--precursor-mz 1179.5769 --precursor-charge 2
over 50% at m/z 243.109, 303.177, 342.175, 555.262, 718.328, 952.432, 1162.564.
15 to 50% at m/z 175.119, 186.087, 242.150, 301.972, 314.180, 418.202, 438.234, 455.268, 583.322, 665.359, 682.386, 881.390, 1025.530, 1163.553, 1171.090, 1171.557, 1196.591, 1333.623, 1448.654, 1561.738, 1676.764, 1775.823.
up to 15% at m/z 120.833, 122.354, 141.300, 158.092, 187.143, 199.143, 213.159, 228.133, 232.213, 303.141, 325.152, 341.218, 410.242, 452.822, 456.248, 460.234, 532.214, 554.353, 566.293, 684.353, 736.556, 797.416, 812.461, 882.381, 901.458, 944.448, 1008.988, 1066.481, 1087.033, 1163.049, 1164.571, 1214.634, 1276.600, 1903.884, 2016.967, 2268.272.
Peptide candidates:
1) NAGVLQVDLDGNPIAYYHDQR, 99%
Modifications: none; Monoisotopic mass: 2357.1400 Da; Precursor error: -0.3 ppm; Intensity explained: 82%; Precursor neutral mass: 2357.139 Da; Residues the ladder does not order: N1-A2, P13-I14
Peaks accounted for:
175.119,y1 +R
303.177,y2 +Q
418.202,y3 +D
555.262,y4 +H
718.328,y5 +Y
881.390,y6 +Y
952.432,y7 +A
1162.564,y9 +PI
1276.600,y10 +N
1333.623,y11 +G
1448.654,y12 +D
1561.738,y13 +L
1676.764,y14 +D
1775.823,y15 +V
1903.884,y16 +Q
2016.967,y17 +L
1008.988,y17(2+)
1087.033,y19(2+) +GV
186.087,b2 +NA
243.109,b3 +G
342.175,b4 +V
455.268,b5 +L
583.322,b6 +Q
682.386,b7 +V
797.416,b8 +D
1025.530,b10 +LD
1196.591,b12 +GN
325.152,b4-NH3
438.234,b5-NH3
566.293,b6-NH3
665.359,b7-NH3
158.092,a2
314.180,a4
213.159,int. VL
228.133,int. QV
242.150,int. LQ
341.218,int. VLQ
456.248,int. LQVD

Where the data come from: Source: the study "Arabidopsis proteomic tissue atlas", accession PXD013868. organism=Arabidopsis thaliana. Recorded for this sample: strain: Columbia-0; genotype: wild type. Protein cleavage by trypsin. Fragmentation by HCD; spectra measured on Q Exactive HF.